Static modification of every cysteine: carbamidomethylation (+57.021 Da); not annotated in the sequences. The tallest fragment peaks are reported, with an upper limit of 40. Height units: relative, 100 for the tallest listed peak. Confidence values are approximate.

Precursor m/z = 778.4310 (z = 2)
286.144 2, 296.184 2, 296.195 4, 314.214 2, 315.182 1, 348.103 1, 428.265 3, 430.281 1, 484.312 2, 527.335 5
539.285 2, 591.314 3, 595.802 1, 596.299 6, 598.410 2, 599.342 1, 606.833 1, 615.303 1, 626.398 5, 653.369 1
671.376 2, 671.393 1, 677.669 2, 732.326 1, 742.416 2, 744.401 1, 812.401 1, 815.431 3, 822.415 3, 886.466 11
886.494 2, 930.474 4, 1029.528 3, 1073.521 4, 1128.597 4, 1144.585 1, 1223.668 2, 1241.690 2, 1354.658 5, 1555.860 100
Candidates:
- KWIVVDAENAVVGR (0.99)
PTMs: none
Error: -2.8 ppm
Share of listed intensity explained: 68%
Precursor neutral mass: 1554.847 Da
Order not fixed by the main ion series: K1-W2, E8-A10, V11-R14
Peak annotations:
m/z 315.182: b2
m/z 428.265: b3
m/z 430.281: y4
m/z 527.335: b4
m/z 598.410: a5
m/z 626.398: b5
m/z 744.401: y7
m/z 815.431: y8
m/z 930.474: y9
m/z 1029.528: y10
m/z 1128.597: y11
m/z 1223.668: y12-H2O
m/z 1241.690: y12
m/z 1555.860: p
Probable second peptide in the scan: ITVVADAPPTPAEFK [z=2] - b5 484.312, y5 591.314, b6 599.342, y8 886.466

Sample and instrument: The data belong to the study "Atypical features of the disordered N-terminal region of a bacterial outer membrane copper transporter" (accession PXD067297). Origin (species): Caulobacter vibrioides NA1000. Recorded for this sample: strain: NA1000; medium: PYE. The peptides come from proteins digested with trypsin. What were the spectra measured on? timsTOF Pro.